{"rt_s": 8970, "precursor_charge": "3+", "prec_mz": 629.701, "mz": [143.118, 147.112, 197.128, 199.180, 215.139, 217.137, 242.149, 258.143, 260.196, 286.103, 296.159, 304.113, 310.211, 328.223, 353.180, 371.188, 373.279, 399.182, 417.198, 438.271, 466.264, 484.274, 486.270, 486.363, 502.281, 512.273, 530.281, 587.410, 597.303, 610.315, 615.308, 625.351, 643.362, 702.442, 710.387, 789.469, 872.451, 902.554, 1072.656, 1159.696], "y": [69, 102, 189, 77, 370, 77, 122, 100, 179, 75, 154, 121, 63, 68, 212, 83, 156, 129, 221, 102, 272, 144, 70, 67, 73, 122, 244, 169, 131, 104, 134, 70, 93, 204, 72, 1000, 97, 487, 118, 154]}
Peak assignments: y1 147.112 | y2 260.196 | y3 373.279 | y4 486.363 | y5 587.410 | y6 702.442 | y7 789.469 | y8 902.554 | y10 1072.656 | y11 1159.696 | b4 371.188 | b5 484.274 | b6 615.308 | b9 872.451 | b3-H2O 296.159 | b4-H2O 353.180 | b5-H2O 466.264 | b6-H2O 597.303 | b7-H2O 710.387 | a2 215.139 | internal-IAG 242.149 | internal-LSG 258.143 | internal-SDT-H2O 286.103 | internal-SDT 304.113 | internal-TLL-H2O 310.211 | internal-TLL 328.223 | internal-ISDT 417.198
Plausible peptides:
  EIAGLMLSGLISDTLLLK | 99%
Modifications: none | Molecular formula: C85H151N19O26S | Theoretical neutral mass: 1886.0798 Da | Backbone bonds with an ion: 14 of 17 | Neutral mass: 1886.081 Da | Order taken from the database: E1-G4

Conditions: Source species: Streptococcus mutans serotype C. Sample details: material: cytoplasmic membrane; medium: Terleckyj defined medium; genotype: wild type. Peptides were produced with trypsin as the protease. The data come from Q Exactive HF.